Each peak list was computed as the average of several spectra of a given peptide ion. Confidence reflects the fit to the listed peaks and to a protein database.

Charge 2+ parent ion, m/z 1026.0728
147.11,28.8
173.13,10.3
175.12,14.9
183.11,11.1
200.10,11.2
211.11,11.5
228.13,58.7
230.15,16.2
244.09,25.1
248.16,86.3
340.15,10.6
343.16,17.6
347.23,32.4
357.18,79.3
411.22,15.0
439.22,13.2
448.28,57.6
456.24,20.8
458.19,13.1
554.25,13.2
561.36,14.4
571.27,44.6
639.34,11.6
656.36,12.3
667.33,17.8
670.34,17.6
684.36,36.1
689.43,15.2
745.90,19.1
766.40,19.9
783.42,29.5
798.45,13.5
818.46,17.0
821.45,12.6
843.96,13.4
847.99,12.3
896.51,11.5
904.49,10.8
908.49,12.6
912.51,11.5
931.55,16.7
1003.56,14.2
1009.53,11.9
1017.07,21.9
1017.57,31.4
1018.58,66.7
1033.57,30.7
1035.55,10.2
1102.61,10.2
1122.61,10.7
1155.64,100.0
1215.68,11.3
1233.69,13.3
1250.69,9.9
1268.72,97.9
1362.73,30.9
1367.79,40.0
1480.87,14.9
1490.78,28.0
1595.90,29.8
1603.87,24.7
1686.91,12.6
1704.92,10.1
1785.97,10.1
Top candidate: LNEVDLVLHSLEQITVTK (0.99)
Modified residues: none
Molecular formula: C91H155N23O30
Theoretical neutral mass: 2050.1310 Da
Backbone bonds with an ion: 16 of 17
Order taken from the database: L1-N2
Marked peaks: 147.11 -> y1, 211.11 -> b2-NH3, 228.13 -> b2, 230.15 -> y2-H2O, 244.09 -> int NE, 248.16 -> y2, 340.15 -> b3-NH3, 343.16 -> int NEV, 347.23 -> y3, 357.18 -> b3, 439.22 -> b4-NH3, 448.28 -> y4, 456.24 -> b4, 458.19 -> int NEVD, 554.25 -> b5-NH3, 561.36 -> y5, 571.27 -> b5, 656.36 -> a6, 667.33 -> b6-NH3, 684.36 -> b6, 745.90 -> b13²⁺, 766.40 -> b7-NH3, 783.42 -> b7, 798.45 -> y14²⁺, 818.46 -> y7, 843.96 -> b15-H2O²⁺, 847.99 -> y15²⁺, 896.51 -> b8, 912.51 -> y16²⁺, 931.55 -> y8, 1017.07 -> p-H2O²⁺, 1017.57 -> p-NH3²⁺, 1018.58 -> y9, 1033.57 -> b9, 1155.64 -> y10, 1215.68 -> b11-H2O, 1233.69 -> b11, 1268.72 -> y11, 1362.73 -> b12, 1367.79 -> y12, 1480.87 -> y13, 1490.78 -> b13, 1595.90 -> y14, 1603.87 -> b14, 1686.91 -> b15-H2O, 1704.92 -> b15, 1785.97 -> b16-H2O

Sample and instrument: The sample under study is from Escherichia coli. Spectra were acquired by HCD fragmentation.